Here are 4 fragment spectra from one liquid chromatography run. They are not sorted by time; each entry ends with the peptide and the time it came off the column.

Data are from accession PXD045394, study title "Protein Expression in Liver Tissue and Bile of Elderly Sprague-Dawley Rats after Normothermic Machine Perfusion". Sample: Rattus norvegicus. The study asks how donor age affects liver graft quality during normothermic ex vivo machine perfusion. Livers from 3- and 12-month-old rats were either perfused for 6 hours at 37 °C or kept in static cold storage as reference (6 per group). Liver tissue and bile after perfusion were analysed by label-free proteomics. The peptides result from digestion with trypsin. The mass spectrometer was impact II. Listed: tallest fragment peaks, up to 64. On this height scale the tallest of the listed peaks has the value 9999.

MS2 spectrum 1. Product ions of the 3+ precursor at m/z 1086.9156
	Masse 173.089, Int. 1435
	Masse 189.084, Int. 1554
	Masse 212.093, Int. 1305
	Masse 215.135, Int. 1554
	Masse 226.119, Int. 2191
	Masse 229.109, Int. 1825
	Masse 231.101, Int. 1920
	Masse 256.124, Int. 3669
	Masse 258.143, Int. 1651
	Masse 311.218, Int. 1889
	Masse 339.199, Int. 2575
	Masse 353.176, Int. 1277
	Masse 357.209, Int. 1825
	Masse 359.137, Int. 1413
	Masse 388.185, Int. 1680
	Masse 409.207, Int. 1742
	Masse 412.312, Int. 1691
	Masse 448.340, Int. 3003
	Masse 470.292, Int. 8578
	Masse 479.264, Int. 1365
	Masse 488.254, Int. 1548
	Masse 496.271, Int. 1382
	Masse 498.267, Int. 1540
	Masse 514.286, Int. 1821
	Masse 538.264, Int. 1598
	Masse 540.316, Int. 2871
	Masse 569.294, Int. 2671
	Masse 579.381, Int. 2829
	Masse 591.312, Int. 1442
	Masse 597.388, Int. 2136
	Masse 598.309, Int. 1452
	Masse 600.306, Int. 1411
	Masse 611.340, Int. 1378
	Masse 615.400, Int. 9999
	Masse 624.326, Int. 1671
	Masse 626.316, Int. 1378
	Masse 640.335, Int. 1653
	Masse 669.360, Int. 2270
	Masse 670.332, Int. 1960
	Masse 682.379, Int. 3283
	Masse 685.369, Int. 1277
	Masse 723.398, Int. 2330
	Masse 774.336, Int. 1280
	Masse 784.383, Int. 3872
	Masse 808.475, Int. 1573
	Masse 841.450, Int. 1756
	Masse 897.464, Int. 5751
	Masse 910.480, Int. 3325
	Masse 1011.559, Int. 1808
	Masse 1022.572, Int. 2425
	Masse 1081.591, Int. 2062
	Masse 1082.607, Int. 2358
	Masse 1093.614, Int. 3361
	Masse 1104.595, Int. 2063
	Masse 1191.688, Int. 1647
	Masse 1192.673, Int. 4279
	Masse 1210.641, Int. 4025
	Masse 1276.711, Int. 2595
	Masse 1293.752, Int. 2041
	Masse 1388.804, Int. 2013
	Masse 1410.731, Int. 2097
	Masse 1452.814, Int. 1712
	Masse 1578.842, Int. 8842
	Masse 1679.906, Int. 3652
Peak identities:
y14	1578.842
b4	470.292
y7	897.464
b11	1192.673
y10	1210.641
y6	784.383
y15	1679.906
b10	1093.614
b13-NH3++	682.379
b12-NH3	1276.711
b3-H2O	339.199
b9	1022.572
y5	669.360
int PQ	226.119
y12	1410.731
y9	1081.591
b12	1293.752
b3	357.209
y3	409.207
b2	258.143
b7	808.475
int TS	189.084
What it could be: {"KEVLPQLVDAVTSAQTPASLEAILDFLDFK": "99%"}
Recorded at 104.6 min

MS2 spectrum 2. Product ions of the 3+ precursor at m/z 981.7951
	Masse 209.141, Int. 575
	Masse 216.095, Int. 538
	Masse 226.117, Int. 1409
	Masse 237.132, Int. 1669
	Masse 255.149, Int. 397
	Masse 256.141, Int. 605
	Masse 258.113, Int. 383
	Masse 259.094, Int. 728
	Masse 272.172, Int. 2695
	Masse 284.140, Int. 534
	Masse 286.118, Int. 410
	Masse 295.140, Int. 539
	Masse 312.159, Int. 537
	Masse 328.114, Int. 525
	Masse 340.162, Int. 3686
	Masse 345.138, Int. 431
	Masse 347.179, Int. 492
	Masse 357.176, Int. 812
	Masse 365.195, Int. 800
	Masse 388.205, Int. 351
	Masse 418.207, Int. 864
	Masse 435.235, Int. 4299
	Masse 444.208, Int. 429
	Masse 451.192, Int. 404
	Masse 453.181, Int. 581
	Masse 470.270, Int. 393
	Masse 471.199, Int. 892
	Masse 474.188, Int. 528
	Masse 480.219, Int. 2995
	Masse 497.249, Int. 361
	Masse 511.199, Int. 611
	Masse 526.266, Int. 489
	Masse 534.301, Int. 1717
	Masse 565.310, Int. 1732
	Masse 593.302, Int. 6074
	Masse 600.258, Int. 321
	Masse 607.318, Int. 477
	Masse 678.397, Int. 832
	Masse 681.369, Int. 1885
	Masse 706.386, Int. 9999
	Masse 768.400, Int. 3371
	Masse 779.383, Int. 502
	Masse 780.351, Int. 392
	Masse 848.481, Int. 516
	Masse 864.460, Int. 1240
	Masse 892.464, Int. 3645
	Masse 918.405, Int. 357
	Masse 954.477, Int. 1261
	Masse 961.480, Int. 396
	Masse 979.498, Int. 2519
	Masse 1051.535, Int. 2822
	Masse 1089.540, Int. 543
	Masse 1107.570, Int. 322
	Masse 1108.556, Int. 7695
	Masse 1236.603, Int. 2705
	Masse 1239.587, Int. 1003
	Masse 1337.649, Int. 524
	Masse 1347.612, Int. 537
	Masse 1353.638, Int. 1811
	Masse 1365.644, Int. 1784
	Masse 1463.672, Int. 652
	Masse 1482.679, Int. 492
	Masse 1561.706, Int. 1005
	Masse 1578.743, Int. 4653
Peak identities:
b6	706.386
y9	1108.556
b5	593.302
y13	1578.743
y3	435.235
int PQN	340.162
b7	892.464
y6	768.400
b4	480.219
y8	1051.535
b10	1236.603
y2	272.172
b8	979.498
y5	681.369
y11	1353.638
b11	1365.644
a5	565.310
y4	534.301
b2	237.132
int PQ	226.117
y7	954.477
y13-NH3	1561.706
y10	1239.587
int PQNM	471.199
y3-NH3	418.207
int QDI	357.176
b3	365.195
int EE	259.094
y12-H2O	1463.672
a2	209.141
b9-H2O	1089.540
int SQ	216.095
b11-H2O	1347.612
int PW	284.140
a11	1337.649
b3-H2O	347.179
y8++	526.266
int SQE	345.138
y2-NH3	255.149
b8-H2O	961.480
b15++	918.405
b9	1107.570
What it could be: {"HVQDIIWSQEEPQNMGPWSFVYPR": "99%"}
Recorded at 89.0 min

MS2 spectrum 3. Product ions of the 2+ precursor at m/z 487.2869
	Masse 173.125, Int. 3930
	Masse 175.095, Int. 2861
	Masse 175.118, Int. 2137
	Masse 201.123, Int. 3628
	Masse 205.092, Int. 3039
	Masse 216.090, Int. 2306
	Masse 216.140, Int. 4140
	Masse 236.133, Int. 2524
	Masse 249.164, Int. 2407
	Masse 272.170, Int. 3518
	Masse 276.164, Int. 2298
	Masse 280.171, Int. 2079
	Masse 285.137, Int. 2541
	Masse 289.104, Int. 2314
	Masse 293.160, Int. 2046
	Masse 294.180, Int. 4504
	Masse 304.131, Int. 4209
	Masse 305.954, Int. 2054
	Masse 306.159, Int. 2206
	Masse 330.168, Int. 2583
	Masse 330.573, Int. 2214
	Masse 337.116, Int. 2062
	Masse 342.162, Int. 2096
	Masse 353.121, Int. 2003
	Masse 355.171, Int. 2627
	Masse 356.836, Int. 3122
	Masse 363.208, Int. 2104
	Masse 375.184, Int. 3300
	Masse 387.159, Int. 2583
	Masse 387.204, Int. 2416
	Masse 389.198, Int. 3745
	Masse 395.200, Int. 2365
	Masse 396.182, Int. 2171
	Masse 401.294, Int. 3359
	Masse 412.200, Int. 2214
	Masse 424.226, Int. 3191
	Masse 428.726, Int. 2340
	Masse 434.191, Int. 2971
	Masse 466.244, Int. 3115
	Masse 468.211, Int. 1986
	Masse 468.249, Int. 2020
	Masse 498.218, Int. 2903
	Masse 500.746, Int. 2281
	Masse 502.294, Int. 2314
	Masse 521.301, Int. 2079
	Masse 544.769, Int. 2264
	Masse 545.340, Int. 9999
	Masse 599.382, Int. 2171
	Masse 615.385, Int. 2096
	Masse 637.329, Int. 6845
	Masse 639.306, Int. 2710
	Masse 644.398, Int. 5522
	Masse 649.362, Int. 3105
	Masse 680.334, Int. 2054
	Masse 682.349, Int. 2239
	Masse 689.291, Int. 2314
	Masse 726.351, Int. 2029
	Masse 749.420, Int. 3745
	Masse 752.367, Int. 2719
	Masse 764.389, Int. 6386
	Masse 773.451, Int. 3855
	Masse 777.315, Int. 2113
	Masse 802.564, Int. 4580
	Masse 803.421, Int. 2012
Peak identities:
y5	545.340
y6	644.398
a2	173.125
y7	773.451
b2	201.123
y3	401.294
b3	330.168
y1	175.118
What it could be: {"SLEVSGLLR": "99%"}
Recorded at 55.5 min

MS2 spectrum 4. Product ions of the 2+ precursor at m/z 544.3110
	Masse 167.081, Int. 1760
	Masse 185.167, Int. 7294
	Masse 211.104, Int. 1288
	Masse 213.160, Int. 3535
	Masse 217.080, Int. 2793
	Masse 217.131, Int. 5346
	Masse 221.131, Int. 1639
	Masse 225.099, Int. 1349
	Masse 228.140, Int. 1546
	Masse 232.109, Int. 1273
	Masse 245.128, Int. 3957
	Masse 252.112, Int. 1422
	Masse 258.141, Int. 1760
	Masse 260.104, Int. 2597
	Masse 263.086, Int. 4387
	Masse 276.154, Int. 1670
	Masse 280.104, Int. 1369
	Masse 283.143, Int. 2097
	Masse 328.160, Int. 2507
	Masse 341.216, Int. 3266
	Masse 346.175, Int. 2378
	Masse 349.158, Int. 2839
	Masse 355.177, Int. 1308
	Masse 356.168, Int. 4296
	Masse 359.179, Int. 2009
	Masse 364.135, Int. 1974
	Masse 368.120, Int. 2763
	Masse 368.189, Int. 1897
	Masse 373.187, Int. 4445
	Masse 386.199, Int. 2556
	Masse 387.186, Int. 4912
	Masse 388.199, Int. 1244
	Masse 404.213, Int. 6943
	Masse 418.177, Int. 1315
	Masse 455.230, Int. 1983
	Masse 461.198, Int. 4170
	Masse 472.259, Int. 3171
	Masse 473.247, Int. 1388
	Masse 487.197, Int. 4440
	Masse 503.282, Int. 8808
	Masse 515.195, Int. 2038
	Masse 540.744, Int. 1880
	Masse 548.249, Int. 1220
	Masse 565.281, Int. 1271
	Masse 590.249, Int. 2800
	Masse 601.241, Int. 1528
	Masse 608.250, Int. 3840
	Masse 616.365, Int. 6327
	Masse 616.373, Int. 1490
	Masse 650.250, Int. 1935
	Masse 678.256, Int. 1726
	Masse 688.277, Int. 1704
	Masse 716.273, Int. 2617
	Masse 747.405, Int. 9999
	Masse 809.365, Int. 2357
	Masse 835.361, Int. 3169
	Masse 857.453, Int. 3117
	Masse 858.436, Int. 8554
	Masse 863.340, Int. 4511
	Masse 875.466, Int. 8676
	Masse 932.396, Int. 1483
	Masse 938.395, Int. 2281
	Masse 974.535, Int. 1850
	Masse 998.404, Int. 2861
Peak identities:
y6	747.405
y4	503.282
y7	875.466
y7-NH3	858.436
a2	185.167
y3	404.213
y5	616.365
y3-NH3	387.186
int QML	373.187
b2	213.160
b3	341.216
b4	472.259
y7-H2O	857.453
int QM	260.104
y3-H2O	386.199
b4-NH3	455.230
y8	974.535
y2-H2O	258.141
y2	276.154
What it could be: {"IVQMLVQEK": "99%"}
Recorded at 40.2 min